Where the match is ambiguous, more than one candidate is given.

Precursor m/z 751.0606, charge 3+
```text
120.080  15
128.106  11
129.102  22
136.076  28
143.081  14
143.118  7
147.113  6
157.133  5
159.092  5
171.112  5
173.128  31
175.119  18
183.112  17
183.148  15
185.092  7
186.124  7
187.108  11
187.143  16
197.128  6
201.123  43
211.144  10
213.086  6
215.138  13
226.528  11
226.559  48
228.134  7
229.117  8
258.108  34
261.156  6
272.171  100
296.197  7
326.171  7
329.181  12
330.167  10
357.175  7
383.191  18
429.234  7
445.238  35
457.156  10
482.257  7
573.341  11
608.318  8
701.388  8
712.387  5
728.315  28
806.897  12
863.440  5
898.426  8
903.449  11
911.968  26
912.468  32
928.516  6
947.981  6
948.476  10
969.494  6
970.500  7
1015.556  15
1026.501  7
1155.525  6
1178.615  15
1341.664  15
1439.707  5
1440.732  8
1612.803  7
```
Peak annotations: 147.113 is y1; 261.156 is y2; 445.238 is y4; 573.341 is y5; 701.388 is y6; 928.516 is y8; 1015.556 is y9; 1178.615 is y10; 1341.664 is y11; 1440.732 is y12; 1612.803 is y14; 806.897 is y14++; 863.440 is y15++; 911.968 is y16++; 969.494 is y17++; 201.123 is b2; 429.234 is b4; 129.102 is y1-H2O; 903.449 is y16-NH3++; 183.112 is b2-H2O; 296.197 is b3-H2O; 173.128 is a2; 326.171 is int. LDP; 330.167 is int. TLD; 383.191 is int. DPLG; 482.257 is int. PLGDV; 136.076 is imm. Y; 912.468 is y16++ M+1
Assignment: VTLDPLGDVYYSNIQKPSNK
Match probability: 99%
Alternatives: none found
PTMs: none; Elemental formula: C101H159N25O33; Precursor mass error: +3.0 ppm; Cleavages seen: 15 of 19; Residues the ladder does not order: V1-T2, G7-D8, N13-I14, P17-S18

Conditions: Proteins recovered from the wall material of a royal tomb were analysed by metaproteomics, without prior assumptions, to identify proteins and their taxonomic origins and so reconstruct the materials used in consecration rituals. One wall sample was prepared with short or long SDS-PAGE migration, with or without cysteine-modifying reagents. Sample details: material: tomb wall material. Peptides were generated by digestion with trypsin. Instrument for these spectra: Orbitrap Exploris 480.